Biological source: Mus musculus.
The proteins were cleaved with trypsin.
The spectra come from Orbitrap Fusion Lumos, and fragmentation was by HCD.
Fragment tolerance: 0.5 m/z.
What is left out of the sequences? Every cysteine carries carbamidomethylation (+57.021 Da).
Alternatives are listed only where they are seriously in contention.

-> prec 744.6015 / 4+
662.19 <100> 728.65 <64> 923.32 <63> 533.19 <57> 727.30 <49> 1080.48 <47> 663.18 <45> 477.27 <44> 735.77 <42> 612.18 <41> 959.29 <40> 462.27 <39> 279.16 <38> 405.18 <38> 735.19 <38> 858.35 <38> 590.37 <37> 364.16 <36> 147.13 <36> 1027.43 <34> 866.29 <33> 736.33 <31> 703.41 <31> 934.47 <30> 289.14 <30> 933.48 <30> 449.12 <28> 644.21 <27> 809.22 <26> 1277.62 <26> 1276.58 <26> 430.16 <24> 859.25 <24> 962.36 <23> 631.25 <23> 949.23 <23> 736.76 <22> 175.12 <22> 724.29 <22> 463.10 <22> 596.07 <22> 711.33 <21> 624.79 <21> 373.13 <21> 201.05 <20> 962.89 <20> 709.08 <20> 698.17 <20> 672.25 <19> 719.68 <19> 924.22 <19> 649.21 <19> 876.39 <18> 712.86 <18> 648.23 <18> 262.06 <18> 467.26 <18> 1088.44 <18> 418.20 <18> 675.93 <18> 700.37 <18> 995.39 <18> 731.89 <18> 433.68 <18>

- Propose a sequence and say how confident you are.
  LLHLLLDDM[Oxidation]PVKPYSDGEGGM[Oxidation]EDENR
Match probability: 0.99

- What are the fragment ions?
  662.19 is y5, 923.32 is y8, 533.19 is y4, 1080.48 is b9, 663.18 is y5+i, 477.27 is b4, 462.27 is y8(2+), 405.18 is y6(2+), 590.37 is b5, 364.16 is b3, 1027.43 is b18(2+), 866.29 is y7, 703.41 is b6, 934.47 is b16(2+) or b25(3+), 289.14 is y2, 933.48 is b8, 644.21 is y5-H2O, 809.22 is y6, 1277.62 is b11+i, 1276.58 is b11, 962.36 is b17(2+), 175.12 is y1, 924.22 is y8+i, 876.39 is b15(2+), 467.26 is b8(2+), 418.20 is y3, 433.68 is y7(2+)